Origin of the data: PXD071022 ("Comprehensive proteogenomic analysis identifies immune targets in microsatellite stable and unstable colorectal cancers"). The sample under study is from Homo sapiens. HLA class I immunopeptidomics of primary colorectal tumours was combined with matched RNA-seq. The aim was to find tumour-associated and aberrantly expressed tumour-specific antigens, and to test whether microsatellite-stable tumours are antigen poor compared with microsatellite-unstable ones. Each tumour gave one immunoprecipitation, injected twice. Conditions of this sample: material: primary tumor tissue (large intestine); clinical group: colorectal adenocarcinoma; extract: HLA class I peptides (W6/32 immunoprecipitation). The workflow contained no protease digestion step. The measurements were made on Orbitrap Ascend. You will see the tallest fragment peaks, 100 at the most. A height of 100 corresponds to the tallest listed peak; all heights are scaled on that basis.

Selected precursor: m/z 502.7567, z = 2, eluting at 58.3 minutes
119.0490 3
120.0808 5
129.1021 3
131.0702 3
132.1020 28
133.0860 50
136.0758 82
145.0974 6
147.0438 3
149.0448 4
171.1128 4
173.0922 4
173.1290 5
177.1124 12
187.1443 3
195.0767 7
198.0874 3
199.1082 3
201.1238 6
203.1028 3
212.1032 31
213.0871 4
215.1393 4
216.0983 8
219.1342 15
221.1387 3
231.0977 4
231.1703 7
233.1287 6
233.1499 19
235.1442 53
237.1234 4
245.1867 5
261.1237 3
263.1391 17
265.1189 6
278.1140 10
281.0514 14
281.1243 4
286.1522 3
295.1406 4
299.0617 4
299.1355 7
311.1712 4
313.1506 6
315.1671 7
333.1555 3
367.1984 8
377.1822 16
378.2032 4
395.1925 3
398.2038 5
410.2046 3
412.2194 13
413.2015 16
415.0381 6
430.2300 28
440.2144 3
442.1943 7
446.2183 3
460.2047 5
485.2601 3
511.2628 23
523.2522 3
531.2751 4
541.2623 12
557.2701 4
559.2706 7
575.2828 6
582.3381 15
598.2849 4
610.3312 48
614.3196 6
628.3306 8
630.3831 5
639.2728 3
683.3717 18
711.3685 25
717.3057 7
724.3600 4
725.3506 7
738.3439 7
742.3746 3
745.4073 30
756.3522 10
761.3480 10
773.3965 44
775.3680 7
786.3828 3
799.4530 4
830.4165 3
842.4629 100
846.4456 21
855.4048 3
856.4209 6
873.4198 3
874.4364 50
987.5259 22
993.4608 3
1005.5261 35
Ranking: {"VYNPTPNSL": 0.99}
Precursor mass error: +1.4 ppm; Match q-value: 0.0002; Source protein: Collagen alpha-1(XII) chain (COL12A1, Q99715); Protein positions: 1942-1950; Protein's organism: Homo sapiens; Measured neutral mass: 1003.499 Da; Residues whose order the peaks leave open: V1-Y2, P6-N7
What each peak is: 132.10 = y1; 136.08 = immonium Y; 201.12 = y2-H2O; 219.13 = y2; 235.14 = a2; 263.14 = b2; 281.12 = int(PNS-H2O); 295.14 = int(NPT-H2O); 299.14 = int(PNS); 313.15 = int(NPT); 315.17 = y3-H2O; 377.18 = b3; 410.20 = int(NPTP); 412.22 = y4-H2O; 413.20 = y4-NH3; 430.23 = y4; 531.28 = y5; 557.27 = b5-H2O; 575.28 = b5; 628.33 = y6; 724.36 = y7-H2O; 725.35 = y7-NH3; 742.37 = y7; 786.38 = b7; 855.40 = b8-H2O